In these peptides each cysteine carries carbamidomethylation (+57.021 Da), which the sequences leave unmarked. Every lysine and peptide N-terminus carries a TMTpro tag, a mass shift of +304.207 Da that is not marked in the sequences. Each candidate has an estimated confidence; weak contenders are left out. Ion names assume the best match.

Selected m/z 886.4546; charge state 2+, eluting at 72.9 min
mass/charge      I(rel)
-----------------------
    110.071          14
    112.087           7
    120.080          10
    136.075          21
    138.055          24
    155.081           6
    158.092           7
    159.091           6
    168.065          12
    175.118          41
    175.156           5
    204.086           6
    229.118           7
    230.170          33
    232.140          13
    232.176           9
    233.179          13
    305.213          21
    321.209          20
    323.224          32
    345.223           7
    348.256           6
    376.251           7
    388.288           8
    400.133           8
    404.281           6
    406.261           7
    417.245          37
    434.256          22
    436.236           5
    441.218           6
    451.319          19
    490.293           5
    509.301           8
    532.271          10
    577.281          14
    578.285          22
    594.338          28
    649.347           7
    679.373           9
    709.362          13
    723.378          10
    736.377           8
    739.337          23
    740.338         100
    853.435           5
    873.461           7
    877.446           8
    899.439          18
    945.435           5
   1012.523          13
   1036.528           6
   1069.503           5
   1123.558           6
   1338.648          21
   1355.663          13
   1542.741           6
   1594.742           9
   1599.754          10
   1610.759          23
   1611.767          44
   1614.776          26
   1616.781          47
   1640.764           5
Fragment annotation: Imm-R-NH3 at 112.087, Imm-Y at 136.075, y1-NH3 at 158.092, y1 at 175.118, cleaved tag at 305.213, a1 at 406.261, y3 at 417.245, b1 at 434.256, y4 at 532.271, b3 at 649.347, b4 at 736.377, y7 at 873.461, parent-H2O++ at 877.446, b5 at 899.439, b6 at 1012.523, y8 at 1036.528, y9 at 1123.558, y11 at 1338.648, b9 at 1355.663
Peptide call: ESQSYLVEDLER
Reliability: high
Formula: C70[13C]7H123N17[15N]2O28
Mass error: -0.8 ppm
Share of listed intensity explained: 29%
Cleavages seen: 8 of 11
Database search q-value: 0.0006
Source protein: Apoptosis-associated speck-like protein containing a CARD (PYCARD, Q9ULZ3)
Taxon: Homo sapiens
Residues whose order the peaks leave open: S2-Q3, V7-E8, L10-E11

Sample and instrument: Sample from Homo sapiens. The proteins were cleaved with trypsin. Mass spectrometer Orbitrap Exploris 480, fragmentation HCD.